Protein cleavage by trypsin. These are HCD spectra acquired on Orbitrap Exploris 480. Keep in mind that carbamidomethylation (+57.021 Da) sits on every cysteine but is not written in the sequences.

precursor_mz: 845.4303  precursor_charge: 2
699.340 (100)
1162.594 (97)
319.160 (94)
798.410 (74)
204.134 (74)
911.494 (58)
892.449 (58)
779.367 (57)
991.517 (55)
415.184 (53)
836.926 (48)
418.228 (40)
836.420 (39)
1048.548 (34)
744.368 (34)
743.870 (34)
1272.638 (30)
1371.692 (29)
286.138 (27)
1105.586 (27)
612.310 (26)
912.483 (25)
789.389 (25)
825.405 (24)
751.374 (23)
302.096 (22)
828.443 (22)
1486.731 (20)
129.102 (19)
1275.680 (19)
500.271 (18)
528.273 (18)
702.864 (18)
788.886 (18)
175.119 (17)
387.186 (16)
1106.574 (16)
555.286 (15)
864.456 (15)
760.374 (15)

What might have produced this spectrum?
IGDELGGHIVSGHVDGK
Estimated probability: 0.99
Close rivals: none

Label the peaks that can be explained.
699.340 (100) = y7
1162.594 (97) = y12
319.160 (94) = y3
798.410 (74) = y8
204.134 (74) = y2
911.494 (58) = y9
892.449 (58) = b9
779.367 (57) = b8
991.517 (55) = b10
415.184 (53) = b4
836.926 (48) = precursor-NH3^2
418.228 (40) = y4
836.420 (39) = precursor-H2O^2
1048.548 (34) = y10
744.368 (34) = b15^2 M+1
743.870 (34) = b15^2
1272.638 (30) = b13
1371.692 (29) = b14
286.138 (27) = b3
1105.586 (27) = ?
612.310 (26) = y6
912.483 (25) = ?
789.389 (25) = y16^2 M+1
825.405 (24) = ?
751.374 (23) = y15-H2O^2
302.096 (22) = int. GDE
828.443 (22) = ?
1486.731 (20) = b15
129.102 (19) = y1-H2O
1275.680 (19) = y13
500.271 (18) = ?
528.273 (18) = ?
702.864 (18) = y14^2
788.886 (18) = y16^2
175.119 (17) = ?
387.186 (16) = a4
1106.574 (16) = ?
555.286 (15) = y5
864.456 (15) = a9
760.374 (15) = y15^2